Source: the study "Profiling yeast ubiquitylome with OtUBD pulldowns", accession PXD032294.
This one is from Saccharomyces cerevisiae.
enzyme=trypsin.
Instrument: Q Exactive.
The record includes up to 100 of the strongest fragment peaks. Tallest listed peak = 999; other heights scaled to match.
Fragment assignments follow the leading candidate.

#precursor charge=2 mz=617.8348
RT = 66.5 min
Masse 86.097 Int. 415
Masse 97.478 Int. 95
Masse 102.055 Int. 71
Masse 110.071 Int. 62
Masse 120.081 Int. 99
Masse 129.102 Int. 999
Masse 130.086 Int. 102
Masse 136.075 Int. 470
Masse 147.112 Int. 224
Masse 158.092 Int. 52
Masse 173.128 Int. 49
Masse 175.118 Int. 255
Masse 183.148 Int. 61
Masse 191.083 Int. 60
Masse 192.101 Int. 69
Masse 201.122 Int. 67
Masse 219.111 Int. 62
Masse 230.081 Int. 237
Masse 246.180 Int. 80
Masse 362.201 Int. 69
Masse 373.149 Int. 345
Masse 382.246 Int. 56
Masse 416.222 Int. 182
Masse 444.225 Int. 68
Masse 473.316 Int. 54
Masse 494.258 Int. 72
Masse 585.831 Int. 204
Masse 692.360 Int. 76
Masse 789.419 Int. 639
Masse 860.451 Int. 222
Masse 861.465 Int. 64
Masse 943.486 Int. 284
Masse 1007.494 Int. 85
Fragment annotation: 175.12 y1, 416.22 y4, 692.36 y6, 789.42 y7, 860.45 y8, 1007.49 y9, 158.09 y1-NH3, 943.49 y9-CH4SO, 585.83 p-CH4SO++, 86.10 L/I immonium, 136.08 Y immonium
Likeliest peptide: KVM[Oxidation]APYLPGSR
Est. probability: 99%
Mods: oxidation on M3 | Molecular formula: C55H91N15O15S | Theoretical neutral mass: 1233.6540 Da | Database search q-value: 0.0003 | Source protein: 26S proteasome regulatory subunit RPN2 (RPN2, P32565) | Taxon: Saccharomyces cerevisiae